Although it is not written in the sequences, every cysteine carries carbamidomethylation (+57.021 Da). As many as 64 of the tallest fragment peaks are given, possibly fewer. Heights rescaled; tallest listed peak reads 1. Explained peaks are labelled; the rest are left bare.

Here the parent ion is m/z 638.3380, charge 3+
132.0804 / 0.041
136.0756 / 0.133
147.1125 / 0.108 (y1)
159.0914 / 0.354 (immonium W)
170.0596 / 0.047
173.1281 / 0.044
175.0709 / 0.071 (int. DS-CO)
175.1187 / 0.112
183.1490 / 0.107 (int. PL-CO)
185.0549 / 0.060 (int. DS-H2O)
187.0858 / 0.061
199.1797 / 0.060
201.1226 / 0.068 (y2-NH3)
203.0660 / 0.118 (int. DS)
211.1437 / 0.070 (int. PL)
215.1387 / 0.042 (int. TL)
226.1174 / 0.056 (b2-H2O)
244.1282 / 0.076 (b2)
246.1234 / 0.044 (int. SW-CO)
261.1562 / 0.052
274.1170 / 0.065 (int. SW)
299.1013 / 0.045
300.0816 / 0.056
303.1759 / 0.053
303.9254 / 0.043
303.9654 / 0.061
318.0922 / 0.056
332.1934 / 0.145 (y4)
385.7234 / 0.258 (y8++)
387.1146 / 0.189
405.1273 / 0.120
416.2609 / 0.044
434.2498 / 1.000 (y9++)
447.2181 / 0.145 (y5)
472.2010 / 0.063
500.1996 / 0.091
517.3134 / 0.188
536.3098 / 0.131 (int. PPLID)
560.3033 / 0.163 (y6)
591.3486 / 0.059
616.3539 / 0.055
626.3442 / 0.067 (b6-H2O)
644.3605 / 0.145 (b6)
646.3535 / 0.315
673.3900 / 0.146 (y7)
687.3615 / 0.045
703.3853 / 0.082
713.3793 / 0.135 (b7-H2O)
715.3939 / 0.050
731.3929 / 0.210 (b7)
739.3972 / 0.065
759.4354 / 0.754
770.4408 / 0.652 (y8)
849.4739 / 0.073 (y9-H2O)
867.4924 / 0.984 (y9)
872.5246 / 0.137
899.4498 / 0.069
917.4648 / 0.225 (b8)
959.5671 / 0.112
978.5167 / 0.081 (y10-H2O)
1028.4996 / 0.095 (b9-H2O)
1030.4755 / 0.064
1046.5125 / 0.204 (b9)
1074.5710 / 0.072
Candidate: KDSVTLSWEPPLIDGGAK - 0.99
Explained intensity: 64%; Observed mass: 1911.992 Da; Stretches of unproven order: K1-D2, S3-L6, G15-A17

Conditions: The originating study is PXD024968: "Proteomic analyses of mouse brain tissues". Sampled organism(s): Mus musculus. Protein cleavage by trypsin. Instrument: Q Exactive HF, HCD.